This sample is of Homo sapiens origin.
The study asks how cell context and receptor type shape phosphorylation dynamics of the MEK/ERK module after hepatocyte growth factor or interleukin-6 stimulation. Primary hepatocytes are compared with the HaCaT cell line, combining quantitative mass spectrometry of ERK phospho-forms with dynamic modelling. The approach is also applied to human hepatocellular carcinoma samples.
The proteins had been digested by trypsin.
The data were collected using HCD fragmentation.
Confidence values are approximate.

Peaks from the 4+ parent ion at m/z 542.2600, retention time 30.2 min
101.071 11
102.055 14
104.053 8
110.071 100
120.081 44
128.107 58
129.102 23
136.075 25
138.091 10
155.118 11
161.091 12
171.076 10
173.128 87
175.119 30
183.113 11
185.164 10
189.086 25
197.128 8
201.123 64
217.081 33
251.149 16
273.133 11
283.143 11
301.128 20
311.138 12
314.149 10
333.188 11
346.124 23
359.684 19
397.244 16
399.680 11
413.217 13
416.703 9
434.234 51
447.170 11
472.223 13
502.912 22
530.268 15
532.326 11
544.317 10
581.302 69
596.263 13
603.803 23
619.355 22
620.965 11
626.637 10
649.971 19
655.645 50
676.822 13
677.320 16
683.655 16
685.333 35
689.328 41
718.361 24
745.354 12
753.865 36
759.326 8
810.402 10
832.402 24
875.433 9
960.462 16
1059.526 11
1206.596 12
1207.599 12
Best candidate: VTSEELHYFVQNHFTSAR with an M+1 precursor - good
Elemental formula: C97H141N27O30
Explained intensity: 79%
Cleavages seen: 15 of 17
Protein match: Cytochrome b-c1 complex subunit 2, mitochondrial (UQCRC2, P22695)
Residues: 200-217
Species: Homo sapiens
Neutral mass: 2165.011 Da (M+1 peak)
Order taken from the database: S16-A17
Peak annotations:
101.071,Imm-Q
102.055,Imm-E
110.071,Imm-H
120.081,Imm-F
136.075,Imm-Y
161.091,internal-TS-CO
171.076,internal-TS-H2O
173.128,a2+
175.119,y1+
183.113,b2-H2O+
189.086,internal-TS
201.123,b2+
217.081,internal-SE
251.149,internal-LH
273.133,internal-HY-CO
283.143,internal-YF-CO
301.128,internal-HY
311.138,internal-YF
333.188,y3+
346.124,internal-SEE
359.684,y6++
416.703,y7++
434.234,y4+
447.170,internal-TSEE
472.223,y8-NH3++
502.912,y12+++
530.268,y9++
581.302,y5+
603.803,y10++
626.637,y15+++
655.645,y16+++
676.822,y11-NH3++
677.320,y11-NH3++ 13C
685.333,y11++
689.328,y17+++
718.361,y6+
745.354,y12-NH3++
753.865,y12++
810.402,y13++
832.402,y7+
960.462,y8+
1059.526,y9+
1206.596,y10+
1207.599,y10+ 13C